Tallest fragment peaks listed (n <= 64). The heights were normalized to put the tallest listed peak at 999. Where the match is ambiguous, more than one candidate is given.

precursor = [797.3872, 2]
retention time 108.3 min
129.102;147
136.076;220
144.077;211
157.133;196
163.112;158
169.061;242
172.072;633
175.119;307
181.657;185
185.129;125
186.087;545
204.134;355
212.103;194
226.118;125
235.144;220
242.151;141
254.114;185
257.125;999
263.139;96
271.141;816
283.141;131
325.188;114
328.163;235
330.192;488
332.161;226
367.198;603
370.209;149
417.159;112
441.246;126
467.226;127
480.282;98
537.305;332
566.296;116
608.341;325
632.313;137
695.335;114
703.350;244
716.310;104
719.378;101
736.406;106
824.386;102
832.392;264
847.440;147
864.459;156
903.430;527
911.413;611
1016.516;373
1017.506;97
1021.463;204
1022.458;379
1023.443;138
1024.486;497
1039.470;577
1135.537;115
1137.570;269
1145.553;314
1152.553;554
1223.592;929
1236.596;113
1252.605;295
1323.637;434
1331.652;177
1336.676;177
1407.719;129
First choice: NGVADLC[Carbamidomethyl]QQAGIYGK (99%)
Monoisotopic mass: 1592.7617 Da
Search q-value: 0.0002
Source protein: Protein RecA (recA, P9WHJ3)
Taxon: Mycobacterium tuberculosis
Residues the ladder does not order: N1-G2, G14-K15
Assigned peaks: 204.134 -> y2, 367.198 -> y3, 480.282 -> y4, 537.305 -> y5, 608.341 -> y6, 736.406 -> y7, 864.459 -> y8, 1024.486 -> y9, 1137.570 -> y10, 1252.605 -> y11, 1323.637 -> y12, 172.072 -> b2, 271.141 -> b3, 129.102 -> y1-H2O, 719.378 -> y7-NH3, 847.440 -> y8-NH3, 703.350 -> y13-NH3(2+), 254.114 -> b3-NH3, 1039.470 -> b10-H2O, 144.077 -> a2, 242.151 -> AGI internal, 257.125 -> QAG internal, 328.163 -> QQA internal, 370.209 -> QAGI internal, 417.159 -> C[Carbamidomethyl]QQ internal, 136.076 -> imm Y
Likely interfering peptide: VYSVELAEANASNAR/2 at m/z 797.40, with 175.119 -> y1, 263.139 -> b2, 632.313 -> y6, 832.392 -> y8, 903.430 -> y9, 1016.516 -> y10, 1145.553 -> y11, 1331.652 -> y13

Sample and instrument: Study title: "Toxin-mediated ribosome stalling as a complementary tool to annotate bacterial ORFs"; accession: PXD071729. Source organism: Mycobacterium tuberculosis H37Rv. Cultures induced with anhydrotetracycline 36 h, labelled with azidohomoalanine 12 h; newly synthesized proteins captured on alkyne click-chemistry resin, on-column trypsin digestion; label-free LC-MS/MS on Orbitrap Eclipse. Proteolytic enzyme: trypsin. MS used: Orbitrap Eclipse.